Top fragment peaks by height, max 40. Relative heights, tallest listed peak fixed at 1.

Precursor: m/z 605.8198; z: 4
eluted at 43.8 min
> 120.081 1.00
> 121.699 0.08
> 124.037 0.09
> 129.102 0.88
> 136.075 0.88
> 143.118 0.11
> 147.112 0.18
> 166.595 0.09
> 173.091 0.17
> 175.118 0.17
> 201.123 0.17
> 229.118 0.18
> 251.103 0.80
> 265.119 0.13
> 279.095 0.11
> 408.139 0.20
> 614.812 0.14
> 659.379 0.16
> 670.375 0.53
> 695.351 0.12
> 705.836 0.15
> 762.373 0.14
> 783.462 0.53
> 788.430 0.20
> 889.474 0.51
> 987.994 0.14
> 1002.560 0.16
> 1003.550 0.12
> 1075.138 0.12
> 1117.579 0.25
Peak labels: y1+ +K (147.112); y5+ (659.379); y6+ +E (788.430); y7+ +T (889.474); y8+ +L (1002.560); y9+ +D (1117.579); b6+ (670.375); b7+ +I (783.462); y1-H2O+ (129.102); y10-H2O++ (614.812); int. LD-CO (201.123); int. LD (229.118); int. DY-CO (251.103); int. DY (279.095); int. DYE (408.139); immonium Y (136.075)
Best match: KLIEEGILDYEDLTENELRK (strong, 90%)
Theoretical neutral mass: 2419.2482 Da | Mass error: +0.8 ppm | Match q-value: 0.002 | Source protein: Translocon component PTEX150 (PF3D7_1436300, Q8ILA1)

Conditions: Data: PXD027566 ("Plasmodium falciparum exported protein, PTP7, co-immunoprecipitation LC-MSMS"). Source species: Plasmodium falciparum 3D7. Sample details: material: infected red blood cells, mid-trophozoite stage; genotype: PTP7-GFP endogenous tag; treatment: GFP-Trap pull-down of PTP7-GFP; time: mid-trophozoite stage; medium: RPMI 1640 with human serum and AlbuMAX II, human red blood cells; extract: co-immunoprecipitation eluate (GFP-Trap). The proteins underwent trypsin digestion. Spectra from Q Exactive HF.